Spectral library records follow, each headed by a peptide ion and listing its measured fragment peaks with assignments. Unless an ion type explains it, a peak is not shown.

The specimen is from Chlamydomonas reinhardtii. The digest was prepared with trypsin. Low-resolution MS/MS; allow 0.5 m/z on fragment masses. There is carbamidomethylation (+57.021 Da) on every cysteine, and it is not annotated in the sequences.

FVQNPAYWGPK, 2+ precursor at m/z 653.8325
  219.18	0.152 = a2
  247.08	0.134 = b2
  301.17	0.238 = y3
  375.18	0.285 = b3
  487.31	0.205 = y4
  489.34	0.299 = b4
  490.33	0.124 = b4 isotope
  530.99	1.000 = y9++
  580.51	0.087 = y10++
  640.30	0.094 = b6-NH3
  818.53	0.813 = y7
  819.52	0.519 = y7 isotope
  932.53	0.543 = y8
  933.52	0.395 = y8 isotope
  1006.58	0.103 = b8
  1060.60	0.392 = y9
  1061.62	0.316 = y9 isotope
Assignment confidence: near certain